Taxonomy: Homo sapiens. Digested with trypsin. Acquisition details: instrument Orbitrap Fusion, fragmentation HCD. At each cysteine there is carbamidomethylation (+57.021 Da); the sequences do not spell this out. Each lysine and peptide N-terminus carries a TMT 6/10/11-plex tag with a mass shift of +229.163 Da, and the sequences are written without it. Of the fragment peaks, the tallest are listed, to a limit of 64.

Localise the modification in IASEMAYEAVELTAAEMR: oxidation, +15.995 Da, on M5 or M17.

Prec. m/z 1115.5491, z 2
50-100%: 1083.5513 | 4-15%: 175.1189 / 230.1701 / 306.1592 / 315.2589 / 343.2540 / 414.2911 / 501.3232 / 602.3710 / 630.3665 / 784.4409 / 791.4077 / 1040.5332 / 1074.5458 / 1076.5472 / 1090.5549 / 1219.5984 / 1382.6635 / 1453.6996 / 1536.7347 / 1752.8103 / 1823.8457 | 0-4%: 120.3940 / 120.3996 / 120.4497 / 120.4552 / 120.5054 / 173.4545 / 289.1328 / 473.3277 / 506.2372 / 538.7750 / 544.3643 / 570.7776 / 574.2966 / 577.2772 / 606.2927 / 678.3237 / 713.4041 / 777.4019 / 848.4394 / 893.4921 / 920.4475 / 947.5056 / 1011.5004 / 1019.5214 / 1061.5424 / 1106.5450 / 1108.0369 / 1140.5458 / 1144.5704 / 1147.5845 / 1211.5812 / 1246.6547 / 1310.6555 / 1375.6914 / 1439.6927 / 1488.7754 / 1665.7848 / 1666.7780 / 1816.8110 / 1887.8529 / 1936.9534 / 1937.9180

The position is M5, as in IASEM[Oxidation]AYEAVELTAAEMR. M5, not M17, is consistent with y2 at 306.1592, y10 at 1090.5549 and y13 at 1453.6996.

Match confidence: 99%
Annotated peaks: 1083.5513 [p-CH4SO 2+]; 230.1701 [whole tag]; 343.2540 [b1]; 315.2589 [a1]; 630.3665 [b4]; 414.2911 [b2]; 1823.8457 [y17-CH4SO]; 306.1592 [y2]; 1090.5549 [y10]; 1076.5472 [b8-CH4SO]; 1453.6996 [y13]; 791.4077 [y7]; 1536.7347 [y14-CH4SO]; 1382.6635 [y12]; 602.3710 [a4]; 1752.8103 [y16-CH4SO]; 501.3232 [b3]; 175.1189 [y1]; 784.4409 [b6-CH4SO]; 1219.5984 [y11]; 920.4475 [y8]; 1147.5845 [b9-CH4SO]; 713.4041 [b5-CH4SO]; 1019.5214 [y9]; 1246.6547 [b10-CH4SO]; 848.4394 [b6]; 947.5056 [b7-CH4SO]; 1375.6914 [b11-CH4SO]; 1666.7780 [y15-CH4SO 13C]; 678.3237 [y6]; 577.2772 [y5]; 1665.7848 [y15-CH4SO]; 1140.5458 [b8]; 777.4019 [b5]; 1211.5812 [b9]; 1106.5450 [p-H2O 2+]; 1887.8529 [y17]; 289.1328 [y2-NH3]; 1011.5004 [b7]; 1439.6927 [b11]; 1310.6555 [b10]; 473.3277 [a3]; 506.2372 [y4]; 1488.7754 [b12-CH4SO]; 1816.8110 [y16]